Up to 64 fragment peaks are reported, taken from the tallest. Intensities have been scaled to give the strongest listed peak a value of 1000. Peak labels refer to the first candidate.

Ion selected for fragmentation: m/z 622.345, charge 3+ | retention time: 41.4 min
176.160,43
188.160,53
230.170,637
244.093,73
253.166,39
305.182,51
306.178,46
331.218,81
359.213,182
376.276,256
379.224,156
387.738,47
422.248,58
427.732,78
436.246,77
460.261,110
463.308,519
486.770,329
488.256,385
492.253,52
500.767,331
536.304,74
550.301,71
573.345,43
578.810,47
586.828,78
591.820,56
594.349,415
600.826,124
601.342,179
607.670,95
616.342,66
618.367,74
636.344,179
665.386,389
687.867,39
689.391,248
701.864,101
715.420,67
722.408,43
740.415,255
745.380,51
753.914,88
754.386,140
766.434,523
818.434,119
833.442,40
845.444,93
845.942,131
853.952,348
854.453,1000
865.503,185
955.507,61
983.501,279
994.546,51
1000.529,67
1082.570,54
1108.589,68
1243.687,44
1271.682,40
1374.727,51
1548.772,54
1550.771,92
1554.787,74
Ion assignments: {"854.453": "b5-NH3", "230.170": "tag ion", "766.434": "y5", "463.308": "y2", "594.349": "y3", "665.386": "y4", "488.256": "b2", "500.767": "b6²⁺", "983.501": "b6-NH3", "376.276": "y1", "740.415": "b4-NH3", "689.391": "y10²⁺", "865.503": "y6", "359.213": "b1", "636.344": "b9²⁺", "601.342": "b3", "379.224": "b4²⁺", "600.826": "b8²⁺", "460.261": "a2", "701.864": "b10²⁺", "753.914": "y11²⁺", "331.218": "a1", "427.732": "b5-NH3²⁺", "436.246": "b5²⁺", "244.093": "NE internal", "550.301": "b7²⁺", "1108.589": "y8", "1000.529": "b6", "616.342": "prec-H2O³⁺", "591.820": "b8-H2O²⁺", "1082.570": "b7-NH3", "492.253": "b6-NH3²⁺", "745.380": "b11²⁺", "994.546": "y7", "1243.687": "a9", "573.345": "a3", "1271.682": "b9"}
Proposed sequence: (tmt)-EELRNEVTAMSK(tmt) (prob. 0.99)
Chemical formula: C73[13C]8H139N19[15N]2O26S
Backbone bonds with an ion: 11 of 11
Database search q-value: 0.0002
Observed mass: 1864.013 Da

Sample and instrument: Origin (species): Drosophila melanogaster. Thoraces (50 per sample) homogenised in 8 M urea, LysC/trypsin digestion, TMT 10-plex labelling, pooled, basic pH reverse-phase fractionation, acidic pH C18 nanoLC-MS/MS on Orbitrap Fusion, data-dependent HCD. Experimental condition: run type: fraction series; strain: w1118; material: thorax (skeletal muscle), male; mixed conditions: age 1 week and 8 weeks; fraction: 11. Digestion of the proteins employed trypsin. Acquired on Orbitrap Fusion with HCD.